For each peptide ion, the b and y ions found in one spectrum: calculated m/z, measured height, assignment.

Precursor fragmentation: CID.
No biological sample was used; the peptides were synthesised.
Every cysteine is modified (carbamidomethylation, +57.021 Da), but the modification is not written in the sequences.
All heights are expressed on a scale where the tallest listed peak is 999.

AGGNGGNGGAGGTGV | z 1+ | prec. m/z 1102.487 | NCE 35
(414.173 59) b6
(518.257 132) y7
(528.216 191) b7
(575.278 353) y8
(642.259 73) b9
(713.296 676) b10
(746.343 353) y10
(770.318 88) b11
(803.364 162) y11
(827.339 132) b12
(917.407 338) y12
(928.387 735) b13
(974.429 999) y13
(1031.450 147) y14

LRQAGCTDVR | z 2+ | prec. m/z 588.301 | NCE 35
(175.119 30) y1
(270.192 10) b2
(274.187 569) y2
(778.351 10) y7
(902.415 999) b8
(906.410 30) y8
(1001.483 30) b9

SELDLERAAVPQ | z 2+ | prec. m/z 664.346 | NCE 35
(244.129 350) y2
(343.198 90) y3
(542.785 20) b10++
(591.312 50) b11++
(620.830 10) y11++
(770.416 10) y7
(985.495 170) b9
(1084.563 999) b10

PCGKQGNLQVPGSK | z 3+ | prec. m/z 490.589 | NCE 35
(147.113 20) y1
(194.613 20) y4++
(222.107 10) b4++
(234.145 40) y2
(244.147 10) y5++
(258.091 210) b2
(291.166 70) y3
(308.177 30) y6++
(314.647 20) b6++
(315.112 70) b3
(364.719 70) y7++
(371.669 40) b7++
(388.219 889) y4
(421.740 10) y8++
(428.211 60) b8++
(443.207 70) b4
(450.251 10) y9++
(514.280 20) y10++
(541.774 110) b10++
(571.266 40) b5
(578.328 50) y11++
(590.301 20) b11++
(606.838 569) y12++
(615.346 360) y6
(618.811 60) b12++
(628.287 60) b6
(662.327 50) b13++
(686.854 999) y13++
(728.430 180) y7
(742.330 60) b7
(842.473 30) y8
(855.414 40) b8
(899.495 60) y9
(1027.553 40) y10
(1082.541 40) b10

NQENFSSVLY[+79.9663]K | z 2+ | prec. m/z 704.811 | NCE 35
(243.109 310) b2
(345.167 20) y5++
(372.151 230) b3
(390.142 669) y2
(462.217 60) y7++
(486.194 200) b4
(503.227 659) y3
(519.239 30) y8++
(583.760 80) y9++
(602.295 220) y4
(633.263 629) b5
(647.789 929) y10++
(689.327 609) y5
(720.295 70) b6
(776.359 999) y6
(807.327 20) b7
(906.395 140) b8
(923.427 699) y7
(1019.479 190) b9
(1037.470 879) y8
(1166.513 959) y9
(1262.509 250) b10

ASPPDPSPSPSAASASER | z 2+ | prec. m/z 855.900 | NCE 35
(468.209 20) b5
(530.257 20) y11++
(622.299 70) y13++
(776.866 999) y16++
(778.369 20) y8
(820.382 10) y17++
(875.422 20) y9
(1059.506 40) y11
(1243.591 200) y13

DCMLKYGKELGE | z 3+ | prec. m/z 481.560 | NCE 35
(148.060 60) y1
(205.082 50) y2
(276.065 260) b2
(316.666 20) y6++
(324.646 40) b5++
(398.198 130) y7++
(406.177 20) b6++
(407.105 130) b3
(434.688 30) b7++
(447.209 20) y4
(462.245 180) y8++
(518.787 430) y9++
(520.189 160) b4
(563.257 20) b9++
(575.304 150) y5
(584.308 999) y10++
(619.799 90) b10++
(632.325 130) y6
(648.284 330) b5
(664.323 40) y11++
(795.388 120) y7
(811.348 10) b6

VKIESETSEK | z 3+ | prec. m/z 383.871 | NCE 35
(147.113 55) y1
(228.171 148) b2
(232.621 204) y4++
(235.652 55) b4++
(276.155 37) y2
(279.168 92) b5++
(297.142 37) y5++
(340.659 111) y6++
(341.255 55) b3
(343.690 370) b6++
(363.187 481) y3
(394.213 37) b7++
(461.722 240) y8++
(464.235 999) y4
(470.297 148) b4
(502.251 55) b9++
(525.769 500) y9++
(557.329 92) b5
(593.278 92) y5
(680.310 111) y6
(686.372 92) b6

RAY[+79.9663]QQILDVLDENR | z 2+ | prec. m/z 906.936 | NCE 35
(289.162 90) y2
(418.204 360) y3
(471.175 20) b3
(533.231 120) y4
(599.234 50) b4
(646.315 160) y5
(727.292 120) b5
(745.384 879) y6
(828.885 20) y13++
(840.376 220) b6
(860.411 270) y7
(953.460 230) b7
(973.495 190) y8
(1068.487 999) b8
(1086.579 90) y9
(1167.556 200) b9
(1214.638 40) y10
(1280.640 200) b10
(1342.696 20) y11
(1395.667 559) b11
(1524.709 140) b12
(1585.726 20) y12
(1638.752 60) b13
(1656.763 30) y13